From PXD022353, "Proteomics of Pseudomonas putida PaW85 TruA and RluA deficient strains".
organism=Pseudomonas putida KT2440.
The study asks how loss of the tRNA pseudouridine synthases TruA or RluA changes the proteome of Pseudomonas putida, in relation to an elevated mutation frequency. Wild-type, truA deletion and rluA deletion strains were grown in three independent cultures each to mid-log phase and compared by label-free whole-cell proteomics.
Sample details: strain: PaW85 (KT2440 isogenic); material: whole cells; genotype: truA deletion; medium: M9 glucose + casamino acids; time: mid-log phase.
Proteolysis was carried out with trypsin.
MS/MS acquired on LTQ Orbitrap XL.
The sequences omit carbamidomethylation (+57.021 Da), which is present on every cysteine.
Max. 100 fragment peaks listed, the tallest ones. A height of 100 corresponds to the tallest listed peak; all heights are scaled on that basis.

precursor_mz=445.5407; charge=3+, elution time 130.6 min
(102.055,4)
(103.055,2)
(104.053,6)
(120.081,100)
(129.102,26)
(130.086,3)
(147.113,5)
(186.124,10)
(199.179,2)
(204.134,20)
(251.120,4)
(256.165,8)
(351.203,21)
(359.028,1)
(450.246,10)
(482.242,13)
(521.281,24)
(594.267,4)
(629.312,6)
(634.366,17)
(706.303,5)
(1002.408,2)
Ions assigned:
y1 +K 147.113
y2 +G 204.134
y3 +F 351.203
y4 +M 482.242
y5 +F 629.312
y10^2 594.267
b6 706.303
y1-H2O 129.102
y1-NH3 130.086
y2-H2O 186.124
Imm-E 102.055
Imm-M 104.053
Imm-F 120.081
Interpretation: FGKDEEFMFGK
Chance of being right: 99%
Also possible: -
Chemical formula: C62H87N13O18S | Calculated monoisotopic mass: 1333.6013 Da | Error: -0.8 ppm | Matched intensity: 76% | Cleavages seen: 6 of 10 | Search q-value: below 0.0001 | Protein's organism: Pseudomonas putida | Stretches of unproven order: G2-E6
Probable second peptide in the scan: AAILAFAGR, charge 2, m/z 445.27; its peaks: b3 256.165, y4 450.246, y5 521.281, y6 634.366